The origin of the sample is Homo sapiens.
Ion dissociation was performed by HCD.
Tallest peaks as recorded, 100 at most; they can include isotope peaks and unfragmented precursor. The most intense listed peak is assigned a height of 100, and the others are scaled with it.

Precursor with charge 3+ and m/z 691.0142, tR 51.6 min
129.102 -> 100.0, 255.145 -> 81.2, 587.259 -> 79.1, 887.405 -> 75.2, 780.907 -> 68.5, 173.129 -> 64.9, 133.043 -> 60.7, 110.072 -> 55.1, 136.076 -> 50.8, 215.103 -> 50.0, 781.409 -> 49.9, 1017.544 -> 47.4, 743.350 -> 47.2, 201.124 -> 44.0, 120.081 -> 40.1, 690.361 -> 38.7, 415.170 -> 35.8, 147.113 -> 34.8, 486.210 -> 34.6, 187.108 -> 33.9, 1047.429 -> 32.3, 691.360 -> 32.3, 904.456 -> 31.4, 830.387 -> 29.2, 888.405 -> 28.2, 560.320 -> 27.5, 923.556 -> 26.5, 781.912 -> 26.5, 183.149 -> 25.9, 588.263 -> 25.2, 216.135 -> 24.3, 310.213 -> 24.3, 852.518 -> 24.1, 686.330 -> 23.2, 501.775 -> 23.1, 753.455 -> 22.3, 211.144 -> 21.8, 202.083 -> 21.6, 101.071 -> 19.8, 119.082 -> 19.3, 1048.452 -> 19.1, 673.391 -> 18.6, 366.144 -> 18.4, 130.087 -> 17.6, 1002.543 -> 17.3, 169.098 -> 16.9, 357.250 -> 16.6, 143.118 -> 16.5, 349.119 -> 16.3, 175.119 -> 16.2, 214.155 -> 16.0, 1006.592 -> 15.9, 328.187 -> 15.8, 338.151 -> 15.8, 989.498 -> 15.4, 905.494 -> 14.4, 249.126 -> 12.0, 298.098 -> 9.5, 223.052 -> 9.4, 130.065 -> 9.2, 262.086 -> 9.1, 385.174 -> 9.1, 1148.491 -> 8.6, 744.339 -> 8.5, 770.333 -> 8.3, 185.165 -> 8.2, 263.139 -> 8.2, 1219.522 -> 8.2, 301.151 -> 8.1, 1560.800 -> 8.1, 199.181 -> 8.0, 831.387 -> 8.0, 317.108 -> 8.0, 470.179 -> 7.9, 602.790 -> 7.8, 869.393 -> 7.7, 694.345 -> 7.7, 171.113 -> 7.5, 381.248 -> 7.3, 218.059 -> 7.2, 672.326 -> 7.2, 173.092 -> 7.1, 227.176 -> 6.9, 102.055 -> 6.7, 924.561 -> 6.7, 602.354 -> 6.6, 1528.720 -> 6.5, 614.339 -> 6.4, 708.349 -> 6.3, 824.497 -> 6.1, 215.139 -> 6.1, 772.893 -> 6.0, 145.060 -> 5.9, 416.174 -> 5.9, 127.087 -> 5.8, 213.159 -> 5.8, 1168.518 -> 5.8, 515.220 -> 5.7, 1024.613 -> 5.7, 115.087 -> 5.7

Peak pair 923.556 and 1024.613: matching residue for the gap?
The gap amounts to 101.057; the matching residue is threonine (T) at residue mass 101.048.

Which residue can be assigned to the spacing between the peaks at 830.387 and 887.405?
The interval measures 57.018 and matches glycine (G), residue mass 57.021.

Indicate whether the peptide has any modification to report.
Yes, this peptide has carbamidomethylation on C11 and carbamidomethylation on C18.

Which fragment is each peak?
[(110.072, "Imm-H"), (133.043, "Imm-C(cam)"), (187.108, "a2"), (202.083, "internal-GSG"), (215.103, "b2"), (255.145, "y2"), (301.151, "internal-GSGV"), (310.213, "internal-PLV"), (328.187, "b3"), (381.248, "internal-PLVA"), (415.170, "y3"), (416.174, "y3+i"), (470.179, "internal-TAC[+57.0215]H"), (486.210, "y4"), (515.220, "y10-18^2"), (587.259, "y5"), (588.263, "y5+i"), (686.330, "y6"), (743.350, "y7"), (753.455, "b7"), (830.387, "y8"), (831.387, "y8+i"), (852.518, "b8"), (869.393, "y9-18"), (887.405, "y9"), (888.405, "y9+i"), (923.556, "b9"), (924.561, "b9+i"), (1006.592, "b10-18"), (1024.613, "b10"), (1047.429, "y10"), (1148.491, "y11"), (1219.522, "y12"), (1528.720, "y15")]

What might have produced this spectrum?
VDLSKPLVATC[+57.0215]GSGVTAC[+57.0215]HV (confident, 99%)

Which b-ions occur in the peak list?
b2, b3, b7, b8, b9 and b10.

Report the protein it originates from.
3-mercaptopyruvate sulfurtransferase (MPST, P25325), residues 238 to 257.

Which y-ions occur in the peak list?
y2, y3, y4, y5, y6, y7, y8, y9, y10, y11, y12 and y15.